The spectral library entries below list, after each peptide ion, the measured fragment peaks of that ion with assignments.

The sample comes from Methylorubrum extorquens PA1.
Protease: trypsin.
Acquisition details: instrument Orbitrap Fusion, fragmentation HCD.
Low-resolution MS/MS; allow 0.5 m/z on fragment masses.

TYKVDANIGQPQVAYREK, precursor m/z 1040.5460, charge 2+
129.13/0.25[y1-H2O] 200.66/0.09 237.21/0.11[a2]
393.19/0.10[b3] 492.37/0.34[b4] 573.41/0.32
595.52/0.13[y4] 607.36/0.41[b5] 640.44/0.26
666.34/0.14[y5] 667.62/0.13 727.50/0.09
794.56/0.10 797.57/0.11 844.70/0.13[y15++]
870.59/0.12 888.91/0.09 889.65/0.29
890.68/0.11 903.25/0.13[b16++] 905.76/0.19[b8]
906.93/0.10[b8 13C] 908.65/0.24[y16++] 916.72/0.09
918.27/0.15 958.36/0.13 967.73/0.14[b17++]
972.76/0.09[y8-H2O] 976.49/0.17 980.20/0.09
990.74/0.55[y8] 1031.97/1.00[precursor-H2O++] 1032.66/0.13
1090.71/0.19[b10] 1099.76/0.12 1175.74/0.29[y10]
1288.84/0.13[y11] 1414.93/0.11[b13] 1473.92/0.15[y13]
1589.94/0.11
Match confidence: 99%

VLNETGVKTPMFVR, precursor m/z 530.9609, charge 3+
129.12/0.07 175.09/0.08[y1] 185.09/0.54[a2]
186.12/0.07 213.10/0.20[b2] 216.07/0.04
228.20/0.05 244.14/0.06 325.32/0.05[y5++]
326.84/0.11[y8+++] 328.17/0.06 343.25/0.04
421.28/0.04 439.89/0.04[y7++] 522.42/0.04
568.68/0.27[y10++] 569.54/0.06 624.01/0.10[y11-H2O++]
625.16/0.04 632.95/0.06[y11++] 633.66/0.15
637.98/0.04 649.54/0.31[y5] 650.52/0.12[y5 13C]
681.19/0.21[y12-H2O++ or y12-NH3++] 682.04/0.16 690.25/1.00[y12++]
690.98/0.25 695.56/0.04 730.80/0.05
737.62/0.07 738.57/0.05 746.81/0.54[y13++]
747.68/0.04 750.47/0.14[y6] 751.57/0.10
752.61/0.07 878.51/0.08[y7] 879.56/0.05[y7 13C]
1034.80/0.04
Match confidence: 99%

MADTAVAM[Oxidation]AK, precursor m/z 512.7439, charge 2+
129.11/0.14[y1-H2O] 130.01/0.34 147.08/0.12[y1]
157.17/0.15 175.00/1.00 203.11/0.60[b2]
217.08/0.12 270.12/0.15 288.13/0.12
318.23/0.31[b3] 364.35/0.16 365.17/0.17[y3]
372.24/0.13 401.15/0.11[b4-H2O] 402.77/0.11
419.20/0.15[b4] 436.31/0.49[y4] 463.17/0.18
471.45/0.34 472.35/0.38[b5-H2O] 478.60/0.09
481.39/0.15 490.81/0.14 495.08/0.11
503.55/0.17 504.33/0.31 535.37/0.61[y5]
542.45/0.17 606.44/0.45[y6] 616.80/0.16
643.53/0.16 707.56/0.28[y7] 748.65/0.09
758.70/0.28 804.55/0.10 822.53/0.64[y8]
823.57/0.12[y8 13C] 829.69/0.19 875.70/0.10
893.56/0.25[y9]
Match confidence: 99%

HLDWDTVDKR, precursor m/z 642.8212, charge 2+
120.10/0.22 129.09/0.34 169.12/0.24
175.19/0.57[y1] 223.14/0.45[a2] 251.18/1.00[b2]
303.24/0.93[y2] 317.09/0.20 329.06/0.17
353.21/0.18 366.25/0.29[b3] 430.38/0.25
442.39/0.20 475.33/0.23 491.08/0.19
506.30/0.25 509.15/0.16 552.39/0.24[b4]
558.91/0.20 561.80/0.20 574.49/0.23[y9++]
578.81/0.23 615.73/0.34 618.48/0.31[y5]
619.55/0.19 621.12/0.31 625.67/0.17
633.66/0.54[precursor-H2O++] 634.41/0.40 638.12/0.44
645.09/0.23 710.54/0.18 769.81/0.21
825.07/0.17 919.66/0.22[y7] 936.56/0.17
982.67/0.71[b8] 992.62/0.19 1034.63/0.44[y8]
1147.67/0.20[y9]
Match confidence: 99%